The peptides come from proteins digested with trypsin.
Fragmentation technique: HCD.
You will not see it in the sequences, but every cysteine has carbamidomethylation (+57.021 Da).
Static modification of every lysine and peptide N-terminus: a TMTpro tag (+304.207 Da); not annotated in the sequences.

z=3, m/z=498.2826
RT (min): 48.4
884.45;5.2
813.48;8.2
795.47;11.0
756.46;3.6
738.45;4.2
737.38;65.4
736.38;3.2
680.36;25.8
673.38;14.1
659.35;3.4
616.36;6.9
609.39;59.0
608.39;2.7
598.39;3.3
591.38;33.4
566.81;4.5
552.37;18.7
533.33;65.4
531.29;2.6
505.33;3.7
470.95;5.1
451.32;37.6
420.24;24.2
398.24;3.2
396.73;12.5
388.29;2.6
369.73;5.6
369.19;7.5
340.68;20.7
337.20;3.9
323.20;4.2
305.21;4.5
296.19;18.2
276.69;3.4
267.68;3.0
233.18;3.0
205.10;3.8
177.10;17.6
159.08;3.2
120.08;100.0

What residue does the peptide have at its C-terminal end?
That is lysine (K).

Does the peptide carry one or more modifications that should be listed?
The answer is yes: oxidation on M3.

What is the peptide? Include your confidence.
DLM(ox)GFGTK
Conf.: 0.99

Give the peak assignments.
120.08 = imm. F | 533.33 = b2 | 737.38 = b4 | 609.39 = y3 | 451.32 = y1 | 591.38 = y3-18 | 680.36 = b3 | 420.24 = b1 | 552.37 = y2 | 296.19 = y3-18^2 | 177.10 = internal GF-28 | 673.38 = b4-64 | 795.47 = y5-18 | 813.48 = y5 | 616.36 = b3-64 | 369.73 = y4-18^2 | 884.45 = b5 | 305.21 = cleaved tag | 738.45 = y4-18 | 205.10 = internal GF | 505.33 = a2 | 756.46 = y4 | 276.69 = y2^2 | 398.24 = y5-18^2 | 159.08 = internal GT | 267.68 = y2-18^2

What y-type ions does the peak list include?
y1, y2, y3, y4 and y5.

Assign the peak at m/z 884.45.
The peak at m/z 884.45 is the ion b5, which here means the first 5 residues (DLMGF), charge 1+.